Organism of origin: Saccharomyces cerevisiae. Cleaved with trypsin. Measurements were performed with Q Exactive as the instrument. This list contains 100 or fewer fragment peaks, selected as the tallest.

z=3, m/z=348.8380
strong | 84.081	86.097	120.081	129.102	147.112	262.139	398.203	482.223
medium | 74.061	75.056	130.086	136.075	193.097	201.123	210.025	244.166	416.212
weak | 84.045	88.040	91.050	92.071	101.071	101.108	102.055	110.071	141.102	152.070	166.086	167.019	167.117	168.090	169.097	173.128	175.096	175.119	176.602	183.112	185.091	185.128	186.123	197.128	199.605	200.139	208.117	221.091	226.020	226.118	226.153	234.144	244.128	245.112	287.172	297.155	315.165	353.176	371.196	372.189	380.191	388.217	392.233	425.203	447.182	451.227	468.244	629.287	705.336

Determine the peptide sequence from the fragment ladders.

Precursor m/z 348.8380 at 3+ works out to 1043.492 Da neutral mass.

y ladder, starting at 19.018 for water plus a proton, read from the C-terminus:
y1 147.112: +128.094 = K
y2 262.139: +115.027 = D
y3 425.203: +163.064 = Y
y4 482.223: +57.020 = G
y5 629.287: +147.064 = F
Step from the last y ion to MH+: 415.21 = residues left unassigned

b series read N-terminus first; origin at a proton (1.007):
b2 186.123: +185.116 = a gap, perhaps G + K
b3 315.165: +129.042 = E
b4 416.212: +101.047 = T

Combined: (185.116 Da)ETFGYDK. These steps give only the mass of each gap.

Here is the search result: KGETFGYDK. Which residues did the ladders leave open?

KG accounts for the 185.116 gap (calc. 185.116).
Peptide mass: 1043.492 Da (calculated).

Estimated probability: 0.99
Fragment assignments: 120.081 -> imm. F; 84.081 -> imm. K-NH3; 482.223 -> y4; 129.102 -> y1-H2O; 262.139 -> y2; 398.203 -> b4-H2O; 147.112 -> y1; 136.075 -> imm. Y; 416.212 -> b4; 130.086 -> y1-NH3; 193.097 -> internal-GY-CO; 74.061 -> y1++; 425.203 -> y3; 186.123 -> b2; 84.045 -> imm. E-H2O; 88.040 -> imm. D; 244.128 -> y2-H2O; 315.165 -> b3; 221.091 -> internal-GY; 101.108 -> a1; 102.055 -> imm. E; 245.112 -> y2-NH3; 297.155 -> b3-H2O; 169.097 -> b2-NH3; 388.217 -> a4; 629.287 -> y5; 287.172 -> a3; 199.605 -> b4-H2O++